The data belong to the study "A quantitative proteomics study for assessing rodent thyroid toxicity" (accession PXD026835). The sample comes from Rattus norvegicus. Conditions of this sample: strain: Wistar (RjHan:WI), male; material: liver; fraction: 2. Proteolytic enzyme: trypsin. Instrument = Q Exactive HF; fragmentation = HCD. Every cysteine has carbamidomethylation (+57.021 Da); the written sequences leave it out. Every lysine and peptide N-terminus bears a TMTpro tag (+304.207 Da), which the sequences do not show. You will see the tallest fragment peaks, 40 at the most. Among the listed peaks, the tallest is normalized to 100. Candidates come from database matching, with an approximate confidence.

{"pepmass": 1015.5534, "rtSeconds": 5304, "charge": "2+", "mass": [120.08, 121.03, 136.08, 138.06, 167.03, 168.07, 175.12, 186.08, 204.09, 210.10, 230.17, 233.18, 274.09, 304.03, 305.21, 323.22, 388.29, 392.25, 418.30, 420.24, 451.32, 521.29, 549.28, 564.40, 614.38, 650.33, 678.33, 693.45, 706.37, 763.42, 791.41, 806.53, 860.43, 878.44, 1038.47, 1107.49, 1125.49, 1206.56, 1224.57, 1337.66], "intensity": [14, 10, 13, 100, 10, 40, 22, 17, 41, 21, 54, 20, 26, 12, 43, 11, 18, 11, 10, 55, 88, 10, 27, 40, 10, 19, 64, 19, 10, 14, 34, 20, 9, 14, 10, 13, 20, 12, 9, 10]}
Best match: DEELSCSVLELK (99%)
Formula: C75[13C]14H150N16[15N]4O30S
Calculated monoisotopic mass: 2029.0899 Da
Backbone bonds with an ion: 10 of 11
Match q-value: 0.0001
Measured neutral mass: 2029.092 Da
Ions assigned: 305.21 is whole tag, 392.25 is a1, 420.24 is b1, 451.32 is y1, 521.29 is a2, 549.28 is b2, 564.40 is y2, 650.33 is a3, 678.33 is b3, 693.45 is y3, 763.42 is a4, 791.41 is b4, 806.53 is y4, 860.43 is b5-H2O, 878.44 is b5, 1038.47 is b6, 1107.49 is b7-H2O, 1206.56 is b8-H2O, 1224.57 is b8, 1337.66 is b9